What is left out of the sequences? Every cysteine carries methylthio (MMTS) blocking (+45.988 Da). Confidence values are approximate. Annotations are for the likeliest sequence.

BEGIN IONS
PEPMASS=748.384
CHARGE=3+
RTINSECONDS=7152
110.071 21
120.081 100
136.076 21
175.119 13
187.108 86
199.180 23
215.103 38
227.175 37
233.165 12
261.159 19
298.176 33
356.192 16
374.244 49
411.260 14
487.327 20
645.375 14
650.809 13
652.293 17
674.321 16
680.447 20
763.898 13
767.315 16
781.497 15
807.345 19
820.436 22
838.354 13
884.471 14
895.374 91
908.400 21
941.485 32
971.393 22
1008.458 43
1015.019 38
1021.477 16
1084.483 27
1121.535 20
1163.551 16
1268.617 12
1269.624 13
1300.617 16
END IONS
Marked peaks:
  807.345 y7
  908.400 y8 +T
  1021.477 y9 +L
  1163.551 y11 +AA
  1300.617 y12 +H
  650.809 y12^2+
  763.898 y14^2+ +LI
  820.436 y15^2+ +L
  884.471 y16^2+ +Q
  941.485 y17^2+ +N
  1015.019 y18^2+ +F
  215.103 b2 +DV
  187.108 a2
  199.180 int LL-CO
  227.175 int LL
  356.192 int NQL
  110.071 immonium H
  120.081 immonium F
Assignment: DVFNQLLIHAALTCTSSVHK, probability 0.99
Elemental formula: C98H159N27O29S2
Calculated monoisotopic mass: 2242.1238 Da
Matched intensity: 51%
Bonds covered: 10 of 19
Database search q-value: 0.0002
Precursor neutral mass: 2242.130 Da
Order not shown by the fragments: D1-V2, C14-K20

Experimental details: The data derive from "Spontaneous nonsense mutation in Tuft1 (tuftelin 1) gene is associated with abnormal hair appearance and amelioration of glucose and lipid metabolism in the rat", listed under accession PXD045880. Taxon: Rattus norvegicus. The sample: strain: BXH6 recombinant inbred; material: liver; genotype: Tuft1 nonsense mutant. Digestion enzyme: trypsin. Fragmentation by HCD; spectra measured on Orbitrap Exploris 480.